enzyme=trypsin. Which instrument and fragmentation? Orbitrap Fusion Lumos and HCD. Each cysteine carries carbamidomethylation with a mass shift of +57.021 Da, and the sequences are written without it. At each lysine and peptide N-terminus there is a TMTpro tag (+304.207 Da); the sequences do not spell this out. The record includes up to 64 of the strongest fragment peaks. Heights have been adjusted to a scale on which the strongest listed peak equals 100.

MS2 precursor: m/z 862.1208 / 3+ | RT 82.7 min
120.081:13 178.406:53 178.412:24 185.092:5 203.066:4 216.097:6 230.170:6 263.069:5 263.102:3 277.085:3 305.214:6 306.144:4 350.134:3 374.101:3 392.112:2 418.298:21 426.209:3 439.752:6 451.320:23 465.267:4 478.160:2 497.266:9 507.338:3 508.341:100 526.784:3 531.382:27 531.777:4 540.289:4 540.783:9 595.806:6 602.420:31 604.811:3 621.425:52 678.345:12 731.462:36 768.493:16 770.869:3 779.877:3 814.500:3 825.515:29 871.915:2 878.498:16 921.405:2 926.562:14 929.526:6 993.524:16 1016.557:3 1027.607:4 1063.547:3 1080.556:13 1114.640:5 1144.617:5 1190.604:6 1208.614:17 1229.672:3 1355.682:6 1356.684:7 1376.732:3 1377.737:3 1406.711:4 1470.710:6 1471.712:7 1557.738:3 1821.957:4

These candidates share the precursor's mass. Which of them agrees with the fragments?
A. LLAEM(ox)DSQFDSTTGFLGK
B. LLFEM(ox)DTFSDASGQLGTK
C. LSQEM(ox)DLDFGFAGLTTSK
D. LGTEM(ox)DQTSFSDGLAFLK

Which one? A, LLAEM(ox)DSQFDSTTGFLGK. Count the b and y ions that match: 21 for A, 3 for B, 2 for C and 2 for D.

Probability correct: 99%
Peak labels: y1 = 451.320; y2 = 508.341; y3 = 621.425; y4 = 768.493; y5 = 825.515; y6 = 926.562; y7 = 1027.607; y8 = 1114.640; y9 = 1229.672; y10 = 1376.732; b1 = 418.298; b2 = 531.382; b3 = 602.420; b4 = 731.462; b5 = 878.498; b6 = 993.524; b7 = 1080.556; b8 = 1208.614; b9 = 1355.682; b10 = 1470.710; b11 = 1557.738; b5-CH4SO = 814.500; b6-CH4SO = 929.526; b7-CH4SO = 1016.557; b8-CH4SO = 1144.617; b8-H2O = 1190.604; b10-CH4SO = 1406.711; internal DS = 203.066; internal SQ = 216.097; internal M(ox)D = 263.069; internal FD = 263.102; internal EM(ox) = 277.085; internal TGF = 306.144; internal FDS = 350.134; internal EM(ox)D-H2O = 374.101; internal EM(ox)D = 392.112; internal M(ox)DSQ = 478.160; imm(F) = 120.081; cleaved tag = 305.214; b9 iso1 = 1356.684; y10 iso1 = 1377.737; b10 iso1 = 1471.712